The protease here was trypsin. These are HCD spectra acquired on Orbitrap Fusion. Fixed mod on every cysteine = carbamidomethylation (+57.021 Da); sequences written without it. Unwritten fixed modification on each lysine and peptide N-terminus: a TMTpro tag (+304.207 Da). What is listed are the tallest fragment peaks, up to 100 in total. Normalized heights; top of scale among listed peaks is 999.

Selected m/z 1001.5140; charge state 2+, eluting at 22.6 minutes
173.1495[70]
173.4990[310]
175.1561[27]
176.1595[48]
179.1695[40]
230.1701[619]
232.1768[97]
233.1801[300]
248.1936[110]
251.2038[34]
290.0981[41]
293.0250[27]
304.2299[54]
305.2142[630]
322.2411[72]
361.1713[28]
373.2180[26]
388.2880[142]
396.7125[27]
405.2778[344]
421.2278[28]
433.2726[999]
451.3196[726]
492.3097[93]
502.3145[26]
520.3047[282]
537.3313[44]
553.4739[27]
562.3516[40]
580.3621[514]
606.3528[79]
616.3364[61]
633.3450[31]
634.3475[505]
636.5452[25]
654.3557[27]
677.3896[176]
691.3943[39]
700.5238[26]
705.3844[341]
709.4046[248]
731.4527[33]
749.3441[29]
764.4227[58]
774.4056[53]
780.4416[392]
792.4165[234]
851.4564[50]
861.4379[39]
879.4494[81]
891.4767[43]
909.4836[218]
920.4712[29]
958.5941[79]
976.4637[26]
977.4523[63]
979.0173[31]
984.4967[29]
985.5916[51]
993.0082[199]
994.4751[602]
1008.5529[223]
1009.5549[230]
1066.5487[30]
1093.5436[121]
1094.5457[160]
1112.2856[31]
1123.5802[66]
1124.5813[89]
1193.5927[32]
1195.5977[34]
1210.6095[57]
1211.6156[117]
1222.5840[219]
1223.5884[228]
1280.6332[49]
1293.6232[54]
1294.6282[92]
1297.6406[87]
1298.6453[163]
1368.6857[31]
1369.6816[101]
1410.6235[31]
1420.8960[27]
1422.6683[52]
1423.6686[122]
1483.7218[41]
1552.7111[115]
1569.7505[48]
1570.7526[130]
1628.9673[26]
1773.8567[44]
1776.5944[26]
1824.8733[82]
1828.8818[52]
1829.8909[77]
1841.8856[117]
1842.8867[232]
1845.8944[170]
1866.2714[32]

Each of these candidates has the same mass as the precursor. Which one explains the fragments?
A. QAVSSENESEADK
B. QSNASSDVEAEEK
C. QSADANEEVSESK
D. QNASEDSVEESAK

(B)

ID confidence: almost certain, 99%
What each peak is:
internal SSD	290.0981
intact tag	305.2142
a1	405.2778
b1	433.2726
y1	451.3196
a2	492.3097
b2	520.3047
y2-H2O	562.3516
y2	580.3621
a3	606.3528
b3-H2O	616.3364
b3	634.3475
a4	677.3896
y3-H2O	691.3943
b4	705.3844
y3	709.4046
a5	764.4227
b5-H2O	774.4056
y4	780.4416
b5	792.4165
a6	851.4564
b6-H2O	861.4379
b6	879.4494
y5-H2O	891.4767
y5	909.4836
b7-H2O	976.4637
b7-NH3	977.4523
precursor-NH3++	993.0082
b7	994.4751
y6	1008.5529
y6 13C	1009.5549
b8	1093.5436
b8 13C	1094.5457
y7	1123.5802
y7 13C	1124.5813
y8-NH3	1193.5927
y8	1210.6095
b9	1222.5840
b9 13C	1223.5884
b10	1293.6232
y9	1297.6406
y10	1368.6857
b11	1422.6683
y12	1569.7505